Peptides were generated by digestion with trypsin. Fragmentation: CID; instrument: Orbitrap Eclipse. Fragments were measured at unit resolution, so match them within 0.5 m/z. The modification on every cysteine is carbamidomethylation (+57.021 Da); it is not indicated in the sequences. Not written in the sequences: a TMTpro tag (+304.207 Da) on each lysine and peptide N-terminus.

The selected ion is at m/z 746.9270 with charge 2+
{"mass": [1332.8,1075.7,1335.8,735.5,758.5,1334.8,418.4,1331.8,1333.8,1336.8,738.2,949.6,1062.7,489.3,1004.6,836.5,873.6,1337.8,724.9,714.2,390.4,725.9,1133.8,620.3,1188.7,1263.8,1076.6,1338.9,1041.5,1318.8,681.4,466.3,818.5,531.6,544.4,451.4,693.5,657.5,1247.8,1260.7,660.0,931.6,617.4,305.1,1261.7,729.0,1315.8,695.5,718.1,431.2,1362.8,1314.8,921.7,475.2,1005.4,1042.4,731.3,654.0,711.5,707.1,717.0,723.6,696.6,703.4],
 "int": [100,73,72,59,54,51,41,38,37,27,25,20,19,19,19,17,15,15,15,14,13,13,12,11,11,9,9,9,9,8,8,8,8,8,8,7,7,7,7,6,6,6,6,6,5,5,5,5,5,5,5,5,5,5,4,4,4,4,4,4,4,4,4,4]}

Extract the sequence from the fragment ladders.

The precursor at m/z 746.9270 with charge 2+ has a neutral mass of 1491.839 Da.

We read the y series from the C-terminus, starting from water plus a proton (19.018):
y 431.2: +412.2 = an open gap
y 544.4: +113.2 = L/I
y 657.5: +113.1 = L/I
y 758.5: +101.0 = T
y 873.6: +115.1 = D
y 1004.6: +131.0 = M
y 1075.7: +71.1 = A
How far from the last y ion to MH+? 417.1 = L/I with the terminal +304.21

In the b series, reading runs from the N-terminus and begins at a proton (1.007):
b1 418.4: +417.4 = L/I with the terminal +304.21
b2 489.3: +70.9 = A
b3 620.3: +131.0 = M
b4 735.5: +115.2 = D
b5 836.5: +101.0 = T
b6 949.6: +113.1 = L/I
b7 1062.7: +113.1 = L/I
b8 1133.8: +71.1 = A
b9 1247.8: +114.0 = N
b10 1318.8: +71.0 = A
Last b ion to MH+ minus water: 156.0 = R

The peptide that matches is LAMDTILANAR, with a calculated mass of 1491.840 Da. Note that the steps do not separate L from I.

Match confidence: firm, 99%
Ion assignments:
a1 390.4
b1 418.4
y4 431.2
b2 489.3
y5 544.4
b3 620.3
y6 657.5
b4 735.5
precursor-H2O^2 738.2
y7 758.5
b5-H2O 818.5
b5 836.5
y8 873.6
b6-H2O 931.6
b6 949.6
y9 1004.6
y9 13C 1005.4
b7 1062.7
y10 1075.7
y10 13C 1076.6
b8 1133.8
b9 1247.8
b10 1318.8